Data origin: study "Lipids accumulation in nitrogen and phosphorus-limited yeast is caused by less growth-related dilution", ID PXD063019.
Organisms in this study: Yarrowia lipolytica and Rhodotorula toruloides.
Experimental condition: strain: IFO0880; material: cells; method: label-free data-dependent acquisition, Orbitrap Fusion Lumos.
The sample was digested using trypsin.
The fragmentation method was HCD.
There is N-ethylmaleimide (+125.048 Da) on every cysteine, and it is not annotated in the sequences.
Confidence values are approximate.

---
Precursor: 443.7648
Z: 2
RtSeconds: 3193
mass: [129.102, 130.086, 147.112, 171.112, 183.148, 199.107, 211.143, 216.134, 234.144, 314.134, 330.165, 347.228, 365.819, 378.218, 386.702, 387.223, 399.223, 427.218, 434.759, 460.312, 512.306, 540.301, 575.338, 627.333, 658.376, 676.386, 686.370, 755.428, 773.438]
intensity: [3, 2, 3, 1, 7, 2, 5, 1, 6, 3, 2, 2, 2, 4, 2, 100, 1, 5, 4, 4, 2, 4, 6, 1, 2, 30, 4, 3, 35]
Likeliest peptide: LPTDLLSK [0.99]
Modifications: none | Molecular formula: C40H71N9O13 | Precursor mass error: -2.4 ppm | Observed mass: 885.515 Da
Fragment matches: {"147.11": "y1", "234.14": "y2", "347.23": "y3", "460.31": "y4", "575.34": "y5", "676.39": "y6", "773.44": "y7", "387.22": "y7 2+", "211.14": "b2", "427.22": "b4", "540.30": "b5", "129.10": "y1-H2O", "130.09": "y1-NH3", "216.13": "y2-H2O", "658.38": "y6-H2O", "755.43": "y7-H2O", "378.22": "y7-H2O 2+", "183.15": "a2", "399.22": "a4", "512.31": "a5", "434.76": "p-H2O 2+", "171.11": "int(PT-CO)", "199.11": "int(PT)", "314.13": "int(PTD)", "330.17": "int(TDL)", "627.33": "int(PTDLLS)"}